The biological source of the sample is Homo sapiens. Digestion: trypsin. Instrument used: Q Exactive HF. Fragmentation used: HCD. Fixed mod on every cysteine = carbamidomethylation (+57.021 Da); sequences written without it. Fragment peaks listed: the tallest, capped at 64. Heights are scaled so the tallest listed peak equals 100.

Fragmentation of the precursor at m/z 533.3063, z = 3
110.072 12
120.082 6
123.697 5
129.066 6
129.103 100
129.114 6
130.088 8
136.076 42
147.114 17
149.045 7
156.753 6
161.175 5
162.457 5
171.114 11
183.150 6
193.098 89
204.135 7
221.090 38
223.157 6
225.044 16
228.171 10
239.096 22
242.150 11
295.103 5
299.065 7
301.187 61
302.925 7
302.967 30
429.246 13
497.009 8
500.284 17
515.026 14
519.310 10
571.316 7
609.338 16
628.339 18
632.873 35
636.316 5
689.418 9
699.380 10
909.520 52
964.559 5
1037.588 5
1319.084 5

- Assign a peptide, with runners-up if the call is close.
  GYLGAVKPLAGAAGAPGK, 99%

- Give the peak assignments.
  147.11 y1
204.14 y2
301.19 y3
429.25 y5
500.28 y6
571.32 y7
628.34 y8
699.38 y9
909.52 y11
519.31 y12++
632.87 y15++
689.42 y16++
221.09 b2
129.10 y1-H2O
130.09 y1-NH3
193.10 a2
129.07 internal-GA
171.11 internal-LG
228.17 internal-VK
242.15 internal-LGA
136.08 Imm-Y

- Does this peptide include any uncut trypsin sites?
  No missed sites.

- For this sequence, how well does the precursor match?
  Since the calculated m/z is 533.3069, the error works out to -1.1 ppm.

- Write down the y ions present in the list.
  y1, y2, y3, y5, y6, y7, y8, y9, y11, y12, y15 and y16.

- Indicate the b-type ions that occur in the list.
  b2.